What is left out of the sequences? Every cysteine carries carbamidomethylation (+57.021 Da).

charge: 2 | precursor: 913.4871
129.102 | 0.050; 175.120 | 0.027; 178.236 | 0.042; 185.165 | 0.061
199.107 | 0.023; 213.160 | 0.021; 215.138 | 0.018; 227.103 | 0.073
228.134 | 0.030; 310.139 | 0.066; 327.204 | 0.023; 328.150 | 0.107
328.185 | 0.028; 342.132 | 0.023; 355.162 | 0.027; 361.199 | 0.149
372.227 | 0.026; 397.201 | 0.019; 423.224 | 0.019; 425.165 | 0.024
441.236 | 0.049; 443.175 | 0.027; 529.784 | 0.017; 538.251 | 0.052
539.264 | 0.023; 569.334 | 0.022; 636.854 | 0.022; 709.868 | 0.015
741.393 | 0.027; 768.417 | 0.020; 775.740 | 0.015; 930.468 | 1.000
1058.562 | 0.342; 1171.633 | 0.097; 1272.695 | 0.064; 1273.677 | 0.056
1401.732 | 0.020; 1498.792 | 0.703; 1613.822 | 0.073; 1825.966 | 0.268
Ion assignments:
y1	175.120
y2	361.199
y7	930.468
y8	1058.562
y8++	529.784
y9	1171.633
y10	1272.695
y10++	636.854
y11	1401.732
y12	1498.792
y13	1613.822
b2	213.160
b3	328.185
b7	768.417
y12-NH3++	741.393
a2	185.165
precursor	1825.966
int. PT	199.107
int. TL	215.138
int. PE	227.103
int. PET-H2O	310.139
int. KPT	327.204
int. PET	328.150
int. DPE	342.132
int. PETL	441.236
int. DPET	443.175
int. PETLK	569.334
Best hit: LVDPETLKPTEIEWR (99%)
Mods: none | Mass error: -1.4 ppm | Cleavages seen: 9 of 14 | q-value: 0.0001 | Protein: Large ribosomal subunit protein uL24m (LOC113503156, A0A7E5WJ76) | Residues: 156-170 | Taxon: Trichoplusia ni | Neutral mass: 1824.960 Da

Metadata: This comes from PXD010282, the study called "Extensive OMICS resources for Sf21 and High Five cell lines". The study covers Spodoptera frugiperda and Trichoplusia ni. Recorded for this sample: strain: High Five; material: cells; extract: tryptic peptides, high pH reversed-phase prefractionated; method: MaxQuant Andromeda peak list, HCD FTMS. Peptides were produced with trypsin as the protease. The peak lists were processed by MaxQuant, which moves fragments of known charge to their 1+ m/z.